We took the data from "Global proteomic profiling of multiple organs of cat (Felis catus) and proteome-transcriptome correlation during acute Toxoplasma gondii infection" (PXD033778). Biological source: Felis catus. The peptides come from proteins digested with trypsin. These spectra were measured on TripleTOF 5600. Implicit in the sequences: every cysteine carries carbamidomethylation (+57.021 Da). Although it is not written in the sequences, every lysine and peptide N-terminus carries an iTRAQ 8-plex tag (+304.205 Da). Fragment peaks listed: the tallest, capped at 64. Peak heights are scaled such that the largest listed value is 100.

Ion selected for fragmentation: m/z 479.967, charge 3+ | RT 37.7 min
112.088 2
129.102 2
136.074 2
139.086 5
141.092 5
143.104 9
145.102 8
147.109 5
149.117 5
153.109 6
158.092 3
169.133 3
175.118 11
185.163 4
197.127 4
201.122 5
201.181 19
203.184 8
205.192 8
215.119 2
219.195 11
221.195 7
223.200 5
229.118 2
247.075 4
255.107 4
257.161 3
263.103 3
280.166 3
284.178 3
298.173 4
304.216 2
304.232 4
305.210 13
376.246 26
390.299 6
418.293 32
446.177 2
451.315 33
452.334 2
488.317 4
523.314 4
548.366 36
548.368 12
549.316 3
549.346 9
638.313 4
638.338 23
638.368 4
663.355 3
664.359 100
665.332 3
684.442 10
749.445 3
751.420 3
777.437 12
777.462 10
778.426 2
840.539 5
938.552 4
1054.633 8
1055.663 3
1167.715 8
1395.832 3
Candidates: {"LMDLLPK": "90%", "IMDLLPK": "5%"}
Mods: only the fixed ones; Monoisotopic mass: 1436.8886 Da; Share of listed intensity explained: 37%; Bond coverage: 5 of 6; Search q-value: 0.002
Peak identities, assuming the first:
  451.315 y1
  548.368 y2
  418.293 b1
  664.359 b3
  777.437 b4
  390.299 a1
  749.445 a4
  305.210 whole tag